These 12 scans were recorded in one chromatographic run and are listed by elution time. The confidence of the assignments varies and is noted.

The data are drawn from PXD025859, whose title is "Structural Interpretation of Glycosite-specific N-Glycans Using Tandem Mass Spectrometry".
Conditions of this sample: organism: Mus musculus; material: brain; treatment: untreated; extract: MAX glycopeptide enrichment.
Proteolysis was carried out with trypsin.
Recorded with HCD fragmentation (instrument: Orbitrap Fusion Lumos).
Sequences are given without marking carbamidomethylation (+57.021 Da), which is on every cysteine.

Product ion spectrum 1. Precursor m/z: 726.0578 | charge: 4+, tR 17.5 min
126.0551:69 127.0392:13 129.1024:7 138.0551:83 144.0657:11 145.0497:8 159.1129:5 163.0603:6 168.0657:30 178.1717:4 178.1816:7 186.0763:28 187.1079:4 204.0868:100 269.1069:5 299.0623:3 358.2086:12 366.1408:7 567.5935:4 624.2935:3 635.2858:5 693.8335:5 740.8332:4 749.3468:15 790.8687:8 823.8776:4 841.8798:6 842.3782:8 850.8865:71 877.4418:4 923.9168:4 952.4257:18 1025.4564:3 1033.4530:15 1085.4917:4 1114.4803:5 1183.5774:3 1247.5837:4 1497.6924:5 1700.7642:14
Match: no peptide assigned

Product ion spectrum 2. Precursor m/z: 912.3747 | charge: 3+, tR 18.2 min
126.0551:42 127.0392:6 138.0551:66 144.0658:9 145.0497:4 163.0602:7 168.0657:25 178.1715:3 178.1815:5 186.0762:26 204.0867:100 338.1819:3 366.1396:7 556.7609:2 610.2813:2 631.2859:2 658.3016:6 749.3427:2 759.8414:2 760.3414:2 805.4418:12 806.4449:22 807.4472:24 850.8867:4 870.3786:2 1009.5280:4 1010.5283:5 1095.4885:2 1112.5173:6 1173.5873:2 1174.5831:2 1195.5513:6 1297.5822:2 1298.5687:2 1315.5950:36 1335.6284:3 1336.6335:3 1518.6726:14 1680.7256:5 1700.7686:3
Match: KN(+1622.58)ASNMEYR, probability 0.90
Formula: C107H175N19O61S | Residues the ladder does not order: K1-N2, A3-E7, Y8-R9
Fragment annotation:
126.0551 42 n/a
127.0392 6 n/a
138.0551 66 HexNAc fragment oxonium
144.0658 9 HexNAc fragment oxonium
145.0497 4 n/a
163.0602 7 n/a
168.0657 25 HexNAc-2H2O oxonium
178.1715 3 n/a
178.1815 5 n/a
186.0762 26 HexNAc-H2O oxonium
204.0867 100 HexNAc oxonium
338.1819 3 y2
366.1396 7 HexHexNAc oxonium
556.7609 2 Y0 2+
610.2813 2 n/a
631.2859 2 n/a
658.3016 6 Y1 2+
749.3427 2 n/a
759.8414 2 Y2 2+
760.3414 2 Y2 2+ M+1
805.4418 12 n/a
806.4449 22 n/a
807.4472 24 n/a
850.8867 4 n/a
870.3786 2 y7
1009.5280 4 n/a
1010.5283 5 n/a
1095.4885 2 n/a
1112.5173 6 Y0
1173.5873 2 n/a
1174.5831 2 n/a
1195.5513 6 n/a
1297.5822 2 n/a
1298.5687 2 n/a
1315.5950 36 Y1
1335.6284 3 n/a
1336.6335 3 n/a
1518.6726 14 Y2
1680.7256 5 Y3
1700.7686 3 n/a

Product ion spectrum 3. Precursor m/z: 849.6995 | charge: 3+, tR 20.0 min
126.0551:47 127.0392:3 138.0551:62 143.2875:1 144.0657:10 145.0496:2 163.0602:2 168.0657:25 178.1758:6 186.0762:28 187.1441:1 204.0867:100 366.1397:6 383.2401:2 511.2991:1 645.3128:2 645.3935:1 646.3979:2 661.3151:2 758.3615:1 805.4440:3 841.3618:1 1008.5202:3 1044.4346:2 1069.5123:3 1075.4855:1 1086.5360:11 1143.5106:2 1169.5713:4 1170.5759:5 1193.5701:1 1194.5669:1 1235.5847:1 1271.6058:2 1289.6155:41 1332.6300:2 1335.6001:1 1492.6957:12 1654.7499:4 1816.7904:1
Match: TLNCSGAHVK with an N-glycan of about 1461 Da, composition not settled, probability 0.90
Fragment annotation:
126.0551 47 n/a
127.0392 3 n/a
138.0551 62 HexNAc fragment oxonium
143.2875 1 n/a
144.0657 10 HexNAc fragment oxonium
145.0496 2 n/a
163.0602 2 n/a
168.0657 25 HexNAc-2H2O oxonium
178.1758 6 n/a
186.0762 28 HexNAc-H2O oxonium
187.1441 1 a2
204.0867 100 HexNAc oxonium
366.1397 6 HexHexNAc oxonium
383.2401 2 y3
511.2991 1 y5
645.3128 2 Y1 2+
645.3935 1 n/a
646.3979 2 n/a
661.3151 2 n/a
758.3615 1 y7
805.4440 3 n/a
841.3618 1 b8
1008.5202 3 n/a
1044.4346 2 n/a
1069.5123 3 n/a
1075.4855 1 n/a
1086.5360 11 Y0
1143.5106 2 n/a
1169.5713 4 n/a
1170.5759 5 n/a
1193.5701 1 n/a
1194.5669 1 n/a
1235.5847 1 n/a
1271.6058 2 n/a
1289.6155 41 Y1
1332.6300 2 n/a
1335.6001 1 n/a
1492.6957 12 Y2
1654.7499 4 Y3
1816.7904 1 Y4

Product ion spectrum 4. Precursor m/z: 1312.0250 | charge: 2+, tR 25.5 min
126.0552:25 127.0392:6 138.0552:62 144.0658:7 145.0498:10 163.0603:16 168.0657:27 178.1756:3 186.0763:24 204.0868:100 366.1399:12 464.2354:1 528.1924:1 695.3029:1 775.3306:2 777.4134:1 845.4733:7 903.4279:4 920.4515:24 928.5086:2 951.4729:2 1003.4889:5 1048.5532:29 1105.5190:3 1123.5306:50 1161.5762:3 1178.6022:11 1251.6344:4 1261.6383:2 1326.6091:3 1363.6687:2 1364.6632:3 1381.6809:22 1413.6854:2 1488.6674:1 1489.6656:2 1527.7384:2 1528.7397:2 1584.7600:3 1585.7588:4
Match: none found

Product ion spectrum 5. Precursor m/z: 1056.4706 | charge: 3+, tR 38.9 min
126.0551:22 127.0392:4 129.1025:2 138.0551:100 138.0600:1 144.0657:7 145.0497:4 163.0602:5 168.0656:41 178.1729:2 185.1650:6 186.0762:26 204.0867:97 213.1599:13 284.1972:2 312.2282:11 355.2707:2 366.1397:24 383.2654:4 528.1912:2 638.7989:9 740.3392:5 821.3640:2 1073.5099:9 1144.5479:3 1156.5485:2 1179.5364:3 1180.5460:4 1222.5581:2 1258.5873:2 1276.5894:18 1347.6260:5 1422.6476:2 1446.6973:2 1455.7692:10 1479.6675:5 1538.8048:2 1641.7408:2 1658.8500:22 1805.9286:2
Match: VLVAPPSEEANTTK carrying about 1712 Da of N-glycan of unsettled composition, probability 0.90
Fragment annotation:
126.0551 22 n/a
127.0392 4 n/a
129.1025 2 y1-H2O
138.0551 100 HexNAc fragment oxonium
138.0600 1 n/a
144.0657 7 HexNAc fragment oxonium
145.0497 4 n/a
163.0602 5 n/a
168.0656 41 HexNAc-2H2O oxonium
178.1729 2 n/a
185.1650 6 a2
186.0762 26 HexNAc-H2O oxonium
204.0867 97 HexNAc oxonium
213.1599 13 b2
284.1972 2 internal LVA
312.2282 11 b3
355.2707 2 a4
366.1397 24 HexHexNAc oxonium
383.2654 4 b4
528.1912 2 Hex2HexNAc oxonium
638.7989 9 n/a
740.3392 5 n/a
821.3640 2 n/a
1073.5099 9 y10
1144.5479 3 y11
1156.5485 2 n/a
1179.5364 3 n/a
1180.5460 4 n/a
1222.5581 2 n/a
1258.5873 2 n/a
1276.5894 18 n/a
1347.6260 5 n/a
1422.6476 2 n/a
1446.6973 2 n/a
1455.7692 10 Y0
1479.6675 5 n/a
1538.8048 2 n/a
1641.7408 2 n/a
1658.8500 22 Y1
1805.9286 2 n/a

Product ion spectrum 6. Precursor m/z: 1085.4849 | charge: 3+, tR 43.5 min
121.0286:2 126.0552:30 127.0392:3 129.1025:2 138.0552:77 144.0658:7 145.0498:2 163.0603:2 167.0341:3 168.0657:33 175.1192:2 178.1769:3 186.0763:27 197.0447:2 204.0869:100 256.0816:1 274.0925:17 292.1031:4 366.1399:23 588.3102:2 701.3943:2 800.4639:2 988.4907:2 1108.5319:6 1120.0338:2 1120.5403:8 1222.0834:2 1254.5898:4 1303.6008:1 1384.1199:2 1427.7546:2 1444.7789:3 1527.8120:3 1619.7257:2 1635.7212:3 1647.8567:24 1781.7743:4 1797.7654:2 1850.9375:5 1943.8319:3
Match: ANSTGTLVITNPTR with an N-glycan of about 1810 Da, composition not settled, probability 0.90
Fragment annotation:
121.0286 2 n/a
126.0552 30 n/a
127.0392 3 n/a
129.1025 2 n/a
138.0552 77 HexNAc fragment oxonium
144.0658 7 HexNAc fragment oxonium
145.0498 2 n/a
163.0603 2 n/a
167.0341 3 n/a
168.0657 33 HexNAc-2H2O oxonium
175.1192 2 y1
178.1769 3 n/a
186.0763 27 HexNAc-H2O oxonium
197.0447 2 n/a
204.0869 100 HexNAc oxonium
256.0816 1 n/a
274.0925 17 n/a
292.1031 4 n/a
366.1399 23 HexHexNAc oxonium
588.3102 2 y5
701.3943 2 y6
800.4639 2 y7
988.4907 2 n/a
1108.5319 6 n/a
1120.0338 2 n/a
1120.5403 8 n/a
1222.0834 2 n/a
1254.5898 4 n/a
1303.6008 1 n/a
1384.1199 2 n/a
1427.7546 2 n/a
1444.7789 3 Y0
1527.8120 3 n/a
1619.7257 2 n/a
1635.7212 3 n/a
1647.8567 24 Y1
1781.7743 4 n/a
1797.7654 2 n/a
1850.9375 5 Y2
1943.8319 3 n/a

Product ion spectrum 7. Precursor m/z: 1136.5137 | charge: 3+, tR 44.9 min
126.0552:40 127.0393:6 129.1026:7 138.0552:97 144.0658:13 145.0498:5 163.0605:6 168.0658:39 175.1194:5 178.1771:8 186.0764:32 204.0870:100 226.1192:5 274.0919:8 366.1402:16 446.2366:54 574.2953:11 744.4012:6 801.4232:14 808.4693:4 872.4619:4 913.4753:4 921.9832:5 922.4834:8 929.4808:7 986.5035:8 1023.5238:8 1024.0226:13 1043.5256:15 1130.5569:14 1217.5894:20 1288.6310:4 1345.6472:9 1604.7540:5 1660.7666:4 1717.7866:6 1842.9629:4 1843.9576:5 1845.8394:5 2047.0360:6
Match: no reliable match

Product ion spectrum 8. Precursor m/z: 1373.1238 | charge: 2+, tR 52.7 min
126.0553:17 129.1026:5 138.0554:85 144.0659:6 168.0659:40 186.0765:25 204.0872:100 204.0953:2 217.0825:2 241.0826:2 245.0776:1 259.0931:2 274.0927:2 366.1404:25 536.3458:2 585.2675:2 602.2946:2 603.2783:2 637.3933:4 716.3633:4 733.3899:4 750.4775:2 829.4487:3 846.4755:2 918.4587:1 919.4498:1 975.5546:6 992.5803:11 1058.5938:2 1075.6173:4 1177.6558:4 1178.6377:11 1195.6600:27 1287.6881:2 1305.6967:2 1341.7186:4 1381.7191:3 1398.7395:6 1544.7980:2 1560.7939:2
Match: QNITYLLK carrying about 1753 Da of N-glycan of unsettled composition, probability 0.90
Fragment annotation:
126.0553 17 n/a
129.1026 5 y1-H2O
138.0554 85 HexNAc fragment oxonium
144.0659 6 HexNAc fragment oxonium
168.0659 40 HexNAc-2H2O oxonium
186.0765 25 HexNAc-H2O oxonium
204.0872 100 HexNAc oxonium
204.0953 2 n/a
217.0825 2 n/a
241.0826 2 n/a
245.0776 1 n/a
259.0931 2 n/a
274.0927 2 n/a
366.1404 25 HexHexNAc oxonium
536.3458 2 y4
585.2675 2 n/a
602.2946 2 b5-H2O
603.2783 2 b5-NH3
637.3933 4 y5
716.3633 4 b6-NH3
733.3899 4 b6
750.4775 2 y6
829.4487 3 b7-NH3
846.4755 2 b7
918.4587 1 n/a
919.4498 1 n/a
975.5546 6 n/a
992.5803 11 Y0
1058.5938 2 n/a
1075.6173 4 n/a
1177.6558 4 n/a
1178.6377 11 n/a
1195.6600 27 Y1
1287.6881 2 n/a
1305.6967 2 n/a
1341.7186 4 Y1+Fuc
1381.7191 3 n/a
1398.7395 6 Y2
1544.7980 2 Y2+Fuc
1560.7939 2 Y3

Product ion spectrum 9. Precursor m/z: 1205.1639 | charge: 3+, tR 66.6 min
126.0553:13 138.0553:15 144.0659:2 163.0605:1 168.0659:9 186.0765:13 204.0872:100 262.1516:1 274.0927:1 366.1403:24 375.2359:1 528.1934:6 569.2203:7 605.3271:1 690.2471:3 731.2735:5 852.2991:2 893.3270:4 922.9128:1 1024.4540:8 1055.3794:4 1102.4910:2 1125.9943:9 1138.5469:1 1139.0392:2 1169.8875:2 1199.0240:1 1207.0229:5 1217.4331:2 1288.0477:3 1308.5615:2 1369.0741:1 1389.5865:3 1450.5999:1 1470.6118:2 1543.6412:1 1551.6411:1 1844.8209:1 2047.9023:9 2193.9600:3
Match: DAMVGN(+1768.64)YTCEVTELSR, probability 0.90
Formula: C143H233N25O78S2 | Residues the ladder does not order: D1-V11, T12-E13, S15-R16
Fragment annotation:
126.0553 13 n/a
138.0553 15 HexNAc fragment oxonium
144.0659 2 HexNAc fragment oxonium
163.0605 1 n/a
168.0659 9 HexNAc-2H2O oxonium
186.0765 13 HexNAc-H2O oxonium
204.0872 100 HexNAc oxonium
262.1516 1 y2
274.0927 1 n/a
366.1403 24 HexHexNAc oxonium
375.2359 1 y3
528.1934 6 Hex2HexNAc oxonium
569.2203 7 n/a
605.3271 1 y5
690.2471 3 n/a
731.2735 5 n/a
852.2991 2 n/a
893.3270 4 n/a
922.9128 1 Y0 2+
1024.4540 8 Y1 2+
1055.3794 4 n/a
1102.4910 2 n/a
1125.9943 9 Y2 2+
1138.5469 1 n/a
1139.0392 2 n/a
1169.8875 2 n/a
1199.0240 1 Y2+Fuc 2+
1207.0229 5 Y3 2+
1217.4331 2 n/a
1288.0477 3 Y4 2+
1308.5615 2 n/a
1369.0741 1 Y5 2+
1389.5865 3 n/a
1450.5999 1 n/a
1470.6118 2 b13
1543.6412 1 n/a
1551.6411 1 n/a
1844.8209 1 Y0
2047.9023 9 Y1
2193.9600 3 Y1+Fuc

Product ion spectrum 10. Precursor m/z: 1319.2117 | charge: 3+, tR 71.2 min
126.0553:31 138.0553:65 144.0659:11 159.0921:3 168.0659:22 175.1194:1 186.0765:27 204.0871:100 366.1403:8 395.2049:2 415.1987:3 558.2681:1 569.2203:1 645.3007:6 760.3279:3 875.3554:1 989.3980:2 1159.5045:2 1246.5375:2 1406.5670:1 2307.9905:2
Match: unidentified

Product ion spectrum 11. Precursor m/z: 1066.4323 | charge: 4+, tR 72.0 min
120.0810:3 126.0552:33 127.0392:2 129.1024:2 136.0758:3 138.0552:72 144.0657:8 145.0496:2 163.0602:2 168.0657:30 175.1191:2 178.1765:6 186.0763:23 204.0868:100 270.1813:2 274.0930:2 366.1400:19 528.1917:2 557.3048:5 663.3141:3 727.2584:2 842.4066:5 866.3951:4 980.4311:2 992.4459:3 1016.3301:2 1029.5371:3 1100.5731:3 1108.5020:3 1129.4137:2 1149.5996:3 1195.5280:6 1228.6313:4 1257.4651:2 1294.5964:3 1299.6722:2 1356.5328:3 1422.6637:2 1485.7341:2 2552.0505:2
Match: unidentified

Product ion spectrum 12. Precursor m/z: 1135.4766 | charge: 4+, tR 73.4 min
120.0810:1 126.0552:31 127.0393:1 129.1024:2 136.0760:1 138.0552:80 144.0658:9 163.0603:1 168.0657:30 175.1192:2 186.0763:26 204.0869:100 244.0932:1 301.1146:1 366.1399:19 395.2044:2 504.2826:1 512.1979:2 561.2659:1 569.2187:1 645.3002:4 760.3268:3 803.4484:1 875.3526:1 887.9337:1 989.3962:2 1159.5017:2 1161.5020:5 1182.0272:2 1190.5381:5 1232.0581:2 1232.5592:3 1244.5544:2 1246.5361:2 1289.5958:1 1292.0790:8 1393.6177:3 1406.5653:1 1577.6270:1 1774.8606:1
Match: FKLDWLGNCSGLNDDSYGYR with an N-glycan of about 2159 Da, composition not settled, probability 0.90
Fragment annotation:
120.0810 1 F immonium
126.0552 31 n/a
127.0393 1 n/a
129.1024 2 n/a
136.0760 1 Y immonium
138.0552 80 HexNAc fragment oxonium
144.0658 9 HexNAc fragment oxonium
163.0603 1 n/a
168.0657 30 HexNAc-2H2O oxonium
175.1192 2 y1
186.0763 26 HexNAc-H2O oxonium
204.0869 100 HexNAc oxonium
244.0932 1 n/a
301.1146 1 n/a
366.1399 19 HexHexNAc oxonium
395.2044 2 y3
504.2826 1 b4
512.1979 2 HexHexNAcFuc oxonium
561.2659 1 n/a
569.2187 1 n/a
645.3002 4 y5
760.3268 3 y6
803.4484 1 b6
875.3526 1 y7
887.9337 1 n/a
989.3962 2 y8
1159.5017 2 y10
1161.5020 5 n/a
1182.0272 2 n/a
1190.5381 5 Y0 2+
1232.0581 2 n/a
1232.5592 3 n/a
1244.5544 2 n/a
1246.5361 2 y11
1289.5958 1 n/a
1292.0790 8 Y1 2+
1393.6177 3 Y2 2+
1406.5653 1 y12
1577.6270 1 y14
1774.8606 1 n/a